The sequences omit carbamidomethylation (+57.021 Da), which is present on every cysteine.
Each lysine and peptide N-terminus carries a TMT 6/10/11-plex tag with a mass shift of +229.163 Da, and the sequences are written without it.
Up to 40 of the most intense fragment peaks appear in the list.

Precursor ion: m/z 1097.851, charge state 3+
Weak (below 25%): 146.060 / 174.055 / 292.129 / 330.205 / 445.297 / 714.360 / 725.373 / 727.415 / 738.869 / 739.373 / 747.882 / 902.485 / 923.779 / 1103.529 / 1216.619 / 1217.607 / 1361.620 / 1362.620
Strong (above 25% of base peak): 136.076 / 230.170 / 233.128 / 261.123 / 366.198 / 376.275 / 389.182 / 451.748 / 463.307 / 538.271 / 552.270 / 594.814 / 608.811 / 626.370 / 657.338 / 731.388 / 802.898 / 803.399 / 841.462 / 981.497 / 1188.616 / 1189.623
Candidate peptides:
- TREDGPW[Dioxidation]IPYQYYSGSCENTYSK, 85%
Modifications: dioxidation on W7
Calculated monoisotopic mass: 3290.5232 Da
Explained intensity: 79%
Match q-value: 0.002
Protein: Laminin subunit gamma-1 (Lamc1, P02468)
Species: Mus musculus
Order taken from the database: T1-D4, G5-W7, S14-E18
Ions assigned: y1 at 376.275 | y2 at 463.307 | y3 at 626.370 | y4 at 727.415 | y5 at 841.462 | y10 at 1361.620 | b4 at 731.388 | b4++ at 366.198 | b7 at 1103.529 | b7++ at 552.270 | b8 at 1216.619 | b8++ at 608.811 | b9++ at 657.338 | b10++ at 738.869 | b11++ at 802.898 | y2-H2O at 445.297 | b4-NH3 at 714.360 | a8 at 1188.616 | int. PY-CO at 233.128 | int. PY at 261.123 | int. YQ at 292.129 | int. PYQ at 389.182 | imm. Y at 136.076 | cleaved tag at 230.170 | b10++ iso1 at 739.373 | b11++ iso1 at 803.399 | a8 iso1 at 1189.623 | y10 iso1 at 1362.620

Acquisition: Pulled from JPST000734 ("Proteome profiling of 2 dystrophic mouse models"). Sample: Mus musculus. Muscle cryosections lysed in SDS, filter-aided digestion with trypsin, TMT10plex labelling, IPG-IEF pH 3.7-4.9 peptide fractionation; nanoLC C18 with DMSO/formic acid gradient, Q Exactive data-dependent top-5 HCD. Recorded for this sample: strain: C57BL/6 background; material: tibialis anterior muscle; health: mixed: healthy and Duchenne muscular dystrophy models; multiplexed genotypes: wild type, mdx, mdx52 (3 mice each); fraction: IEF fraction 56. Digest: trypsin. MS2 spectra: HCD, acquired on Q Exactive.